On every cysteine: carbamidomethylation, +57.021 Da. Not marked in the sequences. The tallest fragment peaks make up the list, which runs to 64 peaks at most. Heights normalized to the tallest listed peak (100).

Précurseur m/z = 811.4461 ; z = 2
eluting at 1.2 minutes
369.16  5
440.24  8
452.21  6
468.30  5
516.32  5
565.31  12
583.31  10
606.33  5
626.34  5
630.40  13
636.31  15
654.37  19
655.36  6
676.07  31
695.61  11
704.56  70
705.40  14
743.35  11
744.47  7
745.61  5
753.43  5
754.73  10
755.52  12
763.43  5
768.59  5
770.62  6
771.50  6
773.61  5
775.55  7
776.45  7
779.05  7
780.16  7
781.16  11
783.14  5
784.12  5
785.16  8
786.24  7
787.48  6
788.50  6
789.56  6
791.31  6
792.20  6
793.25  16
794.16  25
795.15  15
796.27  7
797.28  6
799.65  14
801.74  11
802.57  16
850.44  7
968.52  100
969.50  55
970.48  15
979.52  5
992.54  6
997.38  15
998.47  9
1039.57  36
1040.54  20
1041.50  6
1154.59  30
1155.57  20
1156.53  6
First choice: ITGPVDAPQINEVLR
Probability: 0.99
Modifications: none
Molecular formula: C71H120N20O23
Error: -3.6 ppm
Share of listed intensity explained: 59%
Bond coverage: 9 of 14
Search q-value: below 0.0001
Matched peaks: 369.16 b4; 440.24 a5; 468.30 b5; 516.32 y4; 565.31 b6-H2O; 583.31 b6; 626.34 a7; 630.40 y5; 636.31 b7-H2O; 654.37 b7; 655.36 b7 iso1; 676.07 y12^2+; 704.56 y13^2+; 743.35 y6; 744.47 y6 iso1; 802.57 p-H2O^2+; 968.52 y8; 969.50 y8 iso1; 992.54 b10; 1039.57 y9; 1040.54 y9 iso1; 1154.59 y10; 1155.57 y10 iso1

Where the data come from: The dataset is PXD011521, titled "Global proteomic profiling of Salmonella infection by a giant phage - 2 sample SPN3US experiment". The sample was digested using trypsin. Acquisition instrument: LTQ Orbitrap Velos. The fragment scans are low resolution (about ±0.5 m/z).